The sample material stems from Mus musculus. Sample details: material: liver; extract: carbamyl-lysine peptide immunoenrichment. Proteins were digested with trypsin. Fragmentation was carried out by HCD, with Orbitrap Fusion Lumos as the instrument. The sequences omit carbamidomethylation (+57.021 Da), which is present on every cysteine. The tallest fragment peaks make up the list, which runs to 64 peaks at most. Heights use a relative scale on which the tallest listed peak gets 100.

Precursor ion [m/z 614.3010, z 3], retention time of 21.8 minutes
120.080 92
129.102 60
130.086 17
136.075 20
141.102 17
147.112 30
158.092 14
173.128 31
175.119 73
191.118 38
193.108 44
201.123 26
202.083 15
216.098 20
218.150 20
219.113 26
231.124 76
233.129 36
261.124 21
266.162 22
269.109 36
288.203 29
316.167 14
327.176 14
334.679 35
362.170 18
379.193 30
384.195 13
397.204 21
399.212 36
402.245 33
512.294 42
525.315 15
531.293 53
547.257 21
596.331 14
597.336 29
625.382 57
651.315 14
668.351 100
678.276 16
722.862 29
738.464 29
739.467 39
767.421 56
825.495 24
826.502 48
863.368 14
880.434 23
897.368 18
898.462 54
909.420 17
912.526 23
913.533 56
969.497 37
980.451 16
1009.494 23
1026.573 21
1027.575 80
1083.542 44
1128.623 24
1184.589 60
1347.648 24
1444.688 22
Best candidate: KHMPYTNAMVHEVQR, near certain
Modifications: none
Formula: C79H125N25O22S2
Precursor mass error: -3.3 ppm
Bonds covered: 12 of 14
Source protein: Cytochrome P450, family 2, subfamily c, polypeptide 69 (Cyp2c69, E9PXC3)
Protein positions: 343-357
Organism: Mus musculus
Stretches of unproven order: K1-H2, V13-Q14
Fragment ions: 136.08 = immonium Y; 158.09 = y_1-NH3; 175.12 = y_1; 266.16 = b_2; 334.68 = y_5(2+); 362.17 = int PYT; 379.19 = b_3-H2O; 397.20 = b_3; 402.25 = y_3; 531.29 = y_4; 547.26 = int PYTNA; 651.32 = y_5-NH3; 668.35 = y_5; 722.86 = y_12(2+); 767.42 = y_6; 898.46 = y_7; 969.50 = y_8; 1083.54 = y_9; 1184.59 = y_10; 1347.65 = y_11; 1444.69 = y_12